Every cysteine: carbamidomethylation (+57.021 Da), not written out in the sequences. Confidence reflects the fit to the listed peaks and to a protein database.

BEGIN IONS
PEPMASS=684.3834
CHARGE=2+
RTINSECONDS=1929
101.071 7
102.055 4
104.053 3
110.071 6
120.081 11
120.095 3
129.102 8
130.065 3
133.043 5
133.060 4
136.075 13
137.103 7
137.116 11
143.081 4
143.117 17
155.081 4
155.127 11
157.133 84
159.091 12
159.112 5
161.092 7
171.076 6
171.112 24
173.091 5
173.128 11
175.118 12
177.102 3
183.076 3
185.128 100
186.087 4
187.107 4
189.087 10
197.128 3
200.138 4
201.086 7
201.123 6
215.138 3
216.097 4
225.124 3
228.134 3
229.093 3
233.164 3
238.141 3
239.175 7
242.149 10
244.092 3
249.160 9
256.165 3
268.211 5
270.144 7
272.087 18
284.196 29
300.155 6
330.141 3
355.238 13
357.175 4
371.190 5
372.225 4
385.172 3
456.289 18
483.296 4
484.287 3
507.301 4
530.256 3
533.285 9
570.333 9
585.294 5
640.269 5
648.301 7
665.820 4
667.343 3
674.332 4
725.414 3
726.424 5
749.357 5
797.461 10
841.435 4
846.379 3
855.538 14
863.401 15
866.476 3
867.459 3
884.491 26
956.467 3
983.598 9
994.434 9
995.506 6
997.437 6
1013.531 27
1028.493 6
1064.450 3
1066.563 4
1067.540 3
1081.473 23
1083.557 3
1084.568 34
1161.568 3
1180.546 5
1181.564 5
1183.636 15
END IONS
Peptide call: AIVAESLNNTSIK(+8)
Conf.: 99%
Other candidates: none close
Theoretical neutral mass: 1366.7547 Da
Precursor mass error: -1.8 ppm
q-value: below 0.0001
Precursor neutral mass: 1366.752 Da
Peak identities: 102.055 -> immonium E; 137.116 -> y1-H2O; 143.117 -> internal-VA-CO; 155.127 -> y1; 157.133 -> a2; 161.092 -> internal-TS-CO; 171.076 -> internal-TS-H2O; 171.112 -> internal-VA; 173.091 -> internal-AE-CO; 173.128 -> internal-SL-CO; 183.076 -> internal-AE-H2O; 185.128 -> b2; 189.087 -> internal-TS; 200.138 -> internal-LN-CO; 201.086 -> internal-AE; 201.123 -> internal-SL; 216.097 -> internal-NT; 228.134 -> internal-LN; 229.093 -> internal-NN; 268.211 -> y2; 284.196 -> b3; 300.155 -> internal-VAE; 330.141 -> internal-NNT; 355.238 -> b4; 456.289 -> y4; 570.333 -> y5; 667.343 -> y6-NH3; 797.461 -> y7; 866.476 -> y8-H2O; 867.459 -> y8-NH3; 884.491 -> y8; 995.506 -> b10-H2O; 1013.531 -> b10; 1066.563 -> y10-H2O; 1067.540 -> y10-NH3; 1084.568 -> y10; 1183.636 -> y11

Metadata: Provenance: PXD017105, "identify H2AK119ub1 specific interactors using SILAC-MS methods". Biological source: Homo sapiens. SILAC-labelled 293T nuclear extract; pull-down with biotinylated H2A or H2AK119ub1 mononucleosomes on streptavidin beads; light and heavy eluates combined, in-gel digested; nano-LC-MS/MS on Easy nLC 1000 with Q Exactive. Experimental condition: strain: HEK293T; material: nuclear extract pull-down; extract: mononucleosome pull-down, in-gel digest; bait: H2AK119ub1 mononucleosome and unmodified H2A mononucleosome mixed. Proteolytic enzyme: trypsin. Instrument and fragmentation method: Q Exactive, HCD.